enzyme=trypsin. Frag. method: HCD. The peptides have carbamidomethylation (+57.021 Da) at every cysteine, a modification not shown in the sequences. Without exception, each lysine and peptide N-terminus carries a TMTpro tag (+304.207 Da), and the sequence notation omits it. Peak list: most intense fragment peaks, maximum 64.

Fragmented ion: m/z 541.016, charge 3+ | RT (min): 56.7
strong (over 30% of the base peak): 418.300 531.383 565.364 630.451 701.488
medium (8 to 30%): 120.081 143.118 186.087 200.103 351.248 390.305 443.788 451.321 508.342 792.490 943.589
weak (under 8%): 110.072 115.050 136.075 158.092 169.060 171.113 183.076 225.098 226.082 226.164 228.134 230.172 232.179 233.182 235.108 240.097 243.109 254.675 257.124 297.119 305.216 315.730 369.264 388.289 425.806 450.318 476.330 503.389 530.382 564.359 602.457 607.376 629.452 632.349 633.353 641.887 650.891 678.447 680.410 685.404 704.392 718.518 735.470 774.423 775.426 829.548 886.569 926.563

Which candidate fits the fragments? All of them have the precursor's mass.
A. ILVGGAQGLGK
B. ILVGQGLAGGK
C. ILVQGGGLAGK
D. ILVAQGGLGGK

D, namely ILVAQGGLGGK.

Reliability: 0.99
Ion assignments: {"internal GG": 115.05, "internal VA-CO": 143.12, "internal QG-CO": 158.09, "internal VA": 171.11, "internal QG": 186.09, "internal AQ": 200.10, "y1++": 226.16, "internal GGL": 228.13, "internal QGG": 243.11, "y2++": 254.68, "internal AQG": 257.12, "cleaved tag": 305.22, "a1": 390.31, "b1": 418.30, "y1": 451.32, "a2": 503.39, "y2": 508.34, "b2": 531.38, "y3": 565.36, "a3": 602.46, "b3": 630.45, "y4": 678.45, "b4": 701.49, "y5": 735.47, "y6": 792.49, "b5": 829.55, "b6": 886.57, "b7-NH3": 926.56, "b7": 943.59}